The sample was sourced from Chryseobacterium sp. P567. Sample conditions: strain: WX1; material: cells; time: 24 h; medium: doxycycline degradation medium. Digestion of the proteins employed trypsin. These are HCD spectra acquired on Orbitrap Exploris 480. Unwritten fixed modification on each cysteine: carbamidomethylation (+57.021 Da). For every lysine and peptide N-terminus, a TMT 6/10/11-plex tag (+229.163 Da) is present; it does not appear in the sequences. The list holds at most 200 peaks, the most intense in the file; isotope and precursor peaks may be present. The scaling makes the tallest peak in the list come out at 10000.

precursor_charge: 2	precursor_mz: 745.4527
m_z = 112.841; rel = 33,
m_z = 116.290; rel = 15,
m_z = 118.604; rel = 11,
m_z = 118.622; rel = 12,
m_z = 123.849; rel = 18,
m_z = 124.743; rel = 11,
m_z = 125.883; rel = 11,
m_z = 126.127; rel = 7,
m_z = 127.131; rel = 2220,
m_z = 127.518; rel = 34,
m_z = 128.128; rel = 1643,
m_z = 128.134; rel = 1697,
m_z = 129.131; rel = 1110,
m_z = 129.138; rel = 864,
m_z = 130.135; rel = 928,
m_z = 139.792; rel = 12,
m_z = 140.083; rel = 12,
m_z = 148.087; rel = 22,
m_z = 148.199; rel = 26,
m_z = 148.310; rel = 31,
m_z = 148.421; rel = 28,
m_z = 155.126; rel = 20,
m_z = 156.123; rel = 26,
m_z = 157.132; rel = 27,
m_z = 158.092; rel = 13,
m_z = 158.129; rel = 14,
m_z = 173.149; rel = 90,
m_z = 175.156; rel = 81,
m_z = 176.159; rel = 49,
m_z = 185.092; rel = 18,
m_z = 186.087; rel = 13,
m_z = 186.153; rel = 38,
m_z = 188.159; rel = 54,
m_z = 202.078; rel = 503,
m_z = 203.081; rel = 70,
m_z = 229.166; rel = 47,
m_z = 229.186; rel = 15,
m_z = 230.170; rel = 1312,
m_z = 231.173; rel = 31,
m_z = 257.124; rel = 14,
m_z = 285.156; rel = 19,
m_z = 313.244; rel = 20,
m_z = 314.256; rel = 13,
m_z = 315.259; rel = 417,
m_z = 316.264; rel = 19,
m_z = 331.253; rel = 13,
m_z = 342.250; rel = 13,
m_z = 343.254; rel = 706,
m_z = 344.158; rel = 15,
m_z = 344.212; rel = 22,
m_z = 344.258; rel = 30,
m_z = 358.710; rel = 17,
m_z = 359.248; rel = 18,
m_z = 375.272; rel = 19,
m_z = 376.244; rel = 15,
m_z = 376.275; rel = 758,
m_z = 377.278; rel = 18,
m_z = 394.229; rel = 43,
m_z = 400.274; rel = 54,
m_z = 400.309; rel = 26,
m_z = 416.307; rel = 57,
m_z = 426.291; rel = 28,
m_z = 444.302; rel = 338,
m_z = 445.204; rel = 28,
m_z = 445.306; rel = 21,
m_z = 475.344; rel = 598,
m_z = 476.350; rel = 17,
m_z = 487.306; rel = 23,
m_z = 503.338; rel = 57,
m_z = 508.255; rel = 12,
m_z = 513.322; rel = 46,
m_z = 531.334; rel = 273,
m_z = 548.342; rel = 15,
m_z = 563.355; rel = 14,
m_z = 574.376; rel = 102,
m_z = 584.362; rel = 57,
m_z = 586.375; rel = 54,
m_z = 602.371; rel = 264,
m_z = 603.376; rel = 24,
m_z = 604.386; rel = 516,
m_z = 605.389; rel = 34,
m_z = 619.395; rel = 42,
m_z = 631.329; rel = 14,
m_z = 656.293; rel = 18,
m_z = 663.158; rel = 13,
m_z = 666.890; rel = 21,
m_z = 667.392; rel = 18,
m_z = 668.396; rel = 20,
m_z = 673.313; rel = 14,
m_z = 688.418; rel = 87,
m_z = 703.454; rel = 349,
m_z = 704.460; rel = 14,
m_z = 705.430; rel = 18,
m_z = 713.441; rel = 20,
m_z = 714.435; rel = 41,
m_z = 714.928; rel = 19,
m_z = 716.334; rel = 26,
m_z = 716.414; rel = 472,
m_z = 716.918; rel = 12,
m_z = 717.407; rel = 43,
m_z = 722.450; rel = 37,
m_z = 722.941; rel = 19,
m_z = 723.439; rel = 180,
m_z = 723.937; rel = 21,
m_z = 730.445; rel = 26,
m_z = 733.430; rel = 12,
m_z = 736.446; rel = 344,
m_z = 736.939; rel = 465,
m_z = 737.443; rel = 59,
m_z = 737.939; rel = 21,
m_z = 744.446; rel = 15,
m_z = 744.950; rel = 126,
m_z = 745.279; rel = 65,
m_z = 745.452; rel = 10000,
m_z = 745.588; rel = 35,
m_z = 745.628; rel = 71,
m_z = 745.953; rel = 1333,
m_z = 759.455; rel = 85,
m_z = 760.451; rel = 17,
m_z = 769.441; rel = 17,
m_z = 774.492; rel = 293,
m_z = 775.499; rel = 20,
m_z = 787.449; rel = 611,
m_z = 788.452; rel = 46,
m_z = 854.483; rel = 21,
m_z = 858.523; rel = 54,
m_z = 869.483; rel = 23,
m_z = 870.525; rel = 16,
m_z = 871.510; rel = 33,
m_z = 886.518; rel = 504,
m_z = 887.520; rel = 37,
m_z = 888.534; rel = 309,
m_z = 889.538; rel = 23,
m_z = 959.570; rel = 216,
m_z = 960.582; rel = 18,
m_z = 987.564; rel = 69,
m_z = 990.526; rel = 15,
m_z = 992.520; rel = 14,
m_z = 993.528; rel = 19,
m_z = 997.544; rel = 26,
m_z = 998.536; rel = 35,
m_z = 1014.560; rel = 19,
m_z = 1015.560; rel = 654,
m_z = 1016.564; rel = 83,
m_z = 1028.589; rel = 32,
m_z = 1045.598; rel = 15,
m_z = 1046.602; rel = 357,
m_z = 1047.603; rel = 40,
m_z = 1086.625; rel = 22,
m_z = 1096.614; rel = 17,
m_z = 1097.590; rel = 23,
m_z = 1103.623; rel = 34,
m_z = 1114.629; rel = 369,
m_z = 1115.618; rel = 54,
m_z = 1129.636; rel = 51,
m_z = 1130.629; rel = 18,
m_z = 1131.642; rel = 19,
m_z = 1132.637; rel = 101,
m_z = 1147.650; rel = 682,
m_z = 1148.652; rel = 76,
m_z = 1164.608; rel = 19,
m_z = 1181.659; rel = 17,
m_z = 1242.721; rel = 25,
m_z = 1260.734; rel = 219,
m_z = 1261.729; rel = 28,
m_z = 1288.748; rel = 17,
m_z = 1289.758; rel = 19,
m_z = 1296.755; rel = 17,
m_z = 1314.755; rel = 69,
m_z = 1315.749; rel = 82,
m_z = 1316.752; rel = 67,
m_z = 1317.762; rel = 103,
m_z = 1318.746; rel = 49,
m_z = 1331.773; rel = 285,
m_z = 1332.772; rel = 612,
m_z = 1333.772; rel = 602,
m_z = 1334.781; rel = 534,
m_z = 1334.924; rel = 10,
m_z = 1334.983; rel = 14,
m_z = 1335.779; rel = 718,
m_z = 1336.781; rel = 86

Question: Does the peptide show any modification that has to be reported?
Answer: No, none.

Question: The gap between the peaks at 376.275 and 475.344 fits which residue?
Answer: The step is 99.069; valine (V) has residue mass 99.068 and matches it.

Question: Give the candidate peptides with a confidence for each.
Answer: LTSANAVEVK (prob. 99%)

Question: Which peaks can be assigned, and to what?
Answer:
- 126.127: reporter
- 127.131: reporter
- 128.128: reporter
- 128.134: reporter
- 129.131: reporter
- 129.138: reporter
- 130.135: reporter
- 158.092: int. AN-CO
- 186.087: int. AN
- 230.170: intact tag
- 231.173: intact tag+i
- 257.124: int. ANA
- 285.156: int. NAV
- 315.259: a1
- 316.264: a1+i
- 343.254: b1
- 344.158: int. SANA
- 344.258: b1+i
- 359.248: y1-NH3
- 376.275: y1
- 377.278: y1+i
- 416.307: a2
- 426.291: b2-H2O
- 444.302: b2
- 445.306: b2+i
- 475.344: y2
- 476.350: y2+i
- 503.338: a3
- 513.322: b3-H2O
- 531.334: b3
- 574.376: a4
- 584.362: b4-H2O
- 586.375: y3-H2O
- 602.371: b4
- 603.376: b4+i
- 604.386: y3
- 605.389: y3+i
- 688.418: a5
- 703.454: y4
- 704.460: y4+i
- 716.414: b5
- 736.446: prec-H2O(2+)
- 736.939: prec-NH3(2+)
- 737.443: prec-NH3(2+)+i
- 737.939: prec-NH3(2+)+2i
- 745.452: prec(2+)
- 745.953: prec(2+)+i
- 759.455: a6
- 769.441: b6-H2O
- 774.492: y5
- 775.499: y5+i
- 787.449: b6
- 788.452: b6+i
- 858.523: a7
- 870.525: y6-H2O
- 871.510: y6-NH3
- 886.518: b7
- 887.520: b7+i
- 888.534: y6
- 889.538: y6+i
- 959.570: y7
- 960.582: y7+i
- 987.564: a8
- 997.544: b8-H2O
- 998.536: b8-NH3
- 1015.560: b8
- 1016.564: b8+i
- 1028.589: y8-H2O
- 1046.602: y8
- 1047.603: y8+i
- 1096.614: b9-H2O
- 1114.629: b9
- 1129.636: y9-H2O
- 1147.650: y9
- 1148.652: y9+i

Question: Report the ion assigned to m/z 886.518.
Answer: For m/z 886.518, the assignment is b7: the first 7 residues (LTSANAV), charge 1+.